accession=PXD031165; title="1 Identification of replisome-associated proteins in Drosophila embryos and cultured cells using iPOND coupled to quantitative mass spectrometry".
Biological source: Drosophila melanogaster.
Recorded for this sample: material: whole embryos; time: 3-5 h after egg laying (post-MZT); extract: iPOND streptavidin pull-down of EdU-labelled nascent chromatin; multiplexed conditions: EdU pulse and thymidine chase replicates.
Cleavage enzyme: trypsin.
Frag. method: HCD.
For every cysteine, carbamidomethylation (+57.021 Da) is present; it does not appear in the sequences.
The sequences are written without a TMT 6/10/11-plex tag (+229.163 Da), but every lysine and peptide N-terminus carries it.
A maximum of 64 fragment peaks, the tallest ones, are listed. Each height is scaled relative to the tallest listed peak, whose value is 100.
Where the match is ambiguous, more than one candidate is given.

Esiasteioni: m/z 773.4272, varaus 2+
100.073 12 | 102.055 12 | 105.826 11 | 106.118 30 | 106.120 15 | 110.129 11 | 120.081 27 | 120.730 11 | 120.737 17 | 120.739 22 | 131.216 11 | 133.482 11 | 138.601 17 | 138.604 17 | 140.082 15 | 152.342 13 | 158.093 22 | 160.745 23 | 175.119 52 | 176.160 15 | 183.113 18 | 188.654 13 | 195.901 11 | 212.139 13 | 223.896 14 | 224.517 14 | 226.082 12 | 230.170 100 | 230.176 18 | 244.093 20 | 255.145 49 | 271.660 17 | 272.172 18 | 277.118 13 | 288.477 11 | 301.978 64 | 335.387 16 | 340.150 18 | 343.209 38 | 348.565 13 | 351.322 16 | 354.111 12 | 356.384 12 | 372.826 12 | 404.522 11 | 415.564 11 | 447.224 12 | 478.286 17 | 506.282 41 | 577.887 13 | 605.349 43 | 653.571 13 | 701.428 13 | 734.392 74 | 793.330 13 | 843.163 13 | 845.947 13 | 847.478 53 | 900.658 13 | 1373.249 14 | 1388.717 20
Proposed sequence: FEVELLNEAPR (near certain, 99%)
Mods: only the fixed ones
Formula: C67[13C]4H113N16[15N]O21
Mass error: -0.2 ppm
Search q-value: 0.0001
Assignments: 230.170 [tag ion] | 734.392 [b4] | 847.478 [b5] | 175.119 [y1] | 255.145 [y2-NH3] | 605.349 [b3] | 506.282 [b2] | 343.209 [y3] | 120.081 [immonium F] | 158.093 [y1-NH3] | 272.172 [y2] | 478.286 [a2] | 102.055 [immonium E]